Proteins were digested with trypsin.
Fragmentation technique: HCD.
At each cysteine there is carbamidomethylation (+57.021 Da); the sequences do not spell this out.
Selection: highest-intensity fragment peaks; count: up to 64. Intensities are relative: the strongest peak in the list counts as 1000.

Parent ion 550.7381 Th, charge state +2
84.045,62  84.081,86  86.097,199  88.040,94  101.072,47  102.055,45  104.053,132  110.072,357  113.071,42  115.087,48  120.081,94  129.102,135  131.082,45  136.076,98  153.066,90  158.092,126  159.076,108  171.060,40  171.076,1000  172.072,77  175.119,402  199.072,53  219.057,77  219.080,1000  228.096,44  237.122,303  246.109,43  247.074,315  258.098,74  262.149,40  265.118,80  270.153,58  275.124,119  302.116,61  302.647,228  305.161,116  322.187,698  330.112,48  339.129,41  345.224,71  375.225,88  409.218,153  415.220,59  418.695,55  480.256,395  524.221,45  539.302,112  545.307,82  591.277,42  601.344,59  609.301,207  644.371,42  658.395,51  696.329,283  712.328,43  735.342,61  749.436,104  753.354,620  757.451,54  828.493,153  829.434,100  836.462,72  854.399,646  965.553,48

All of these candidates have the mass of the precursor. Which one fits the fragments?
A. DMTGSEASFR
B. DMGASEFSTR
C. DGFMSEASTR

DMTGSEASFR, labeled A.

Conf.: firm
Fragment annotation: 175.119 (y1); 322.187 (y2); 409.218 (y3); 480.256 (y4); 609.301 (y5); 696.329 (y6); 753.354 (y7); 854.399 (y8); 247.074 (b2); 158.092 (y1-NH3); 305.161 (y2-NH3); 735.342 (y7-H2O); 418.695 (y8-H2O++); 330.112 (b3-H2O); 88.040 (a1); 219.080 (a2); 131.082 (internal-TG-CO); 159.076 (internal-TG); 228.096 (internal-TGS-H2O); 246.109 (internal-TGS); 84.045 (imm E-H2O); 102.055 (imm E); 104.053 (imm M); 120.081 (imm F)